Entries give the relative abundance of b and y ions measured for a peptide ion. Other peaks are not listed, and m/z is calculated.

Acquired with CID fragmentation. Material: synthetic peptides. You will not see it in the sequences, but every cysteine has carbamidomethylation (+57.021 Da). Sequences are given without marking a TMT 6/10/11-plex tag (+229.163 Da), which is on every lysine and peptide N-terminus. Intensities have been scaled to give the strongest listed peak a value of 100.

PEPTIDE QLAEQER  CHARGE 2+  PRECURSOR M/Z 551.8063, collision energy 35
175.12 14 y1
281.14 1 y4^2
304.16 3 y2
358.23 32 b1
432.22 52 y3
471.31 27 b2
542.35 100 b3
561.26 3 y4
632.30 18 y5
671.39 69 b4
745.38 32 y6
799.45 22 b5
928.49 47 b6

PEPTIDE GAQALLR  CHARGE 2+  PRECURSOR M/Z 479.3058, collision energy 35
175.12 30 y1
287.19 4 b1
288.20 6 y2
358.23 6 b2
401.29 3 y3
472.32 12 y4
486.29 20 b3
557.32 57 b4
600.38 9 y5
670.41 100 b5
671.42 36 y6
783.49 52 b6

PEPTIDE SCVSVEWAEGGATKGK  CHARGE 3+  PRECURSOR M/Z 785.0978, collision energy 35
317.20 8 b1
376.28 16 y1
395.78 6 y3^2
433.30 24 y2
446.31 12 y4^2
477.23 18 b2
481.82 12 y5^2
510.33 16 y6^2
576.30 20 b3
603.37 27 y8^2
663.33 24 b4
762.40 29 b5
790.56 10 y3
796.45 14 y11^2
845.98 22 y12^2
889.50 51 y13^2
891.44 100 b6
939.03 20 y14^2
961.00 29 b14^2
962.64 10 y5
989.51 12 b15^2
1019.66 39 y6
1076.68 37 y7
1077.52 31 b7
1148.56 18 b8
1205.73 16 y8
1276.76 14 y9
1277.60 29 b9
1334.62 6 b10
1391.65 4 b11
1462.84 10 y10
1563.73 2 b13
1591.88 4 y11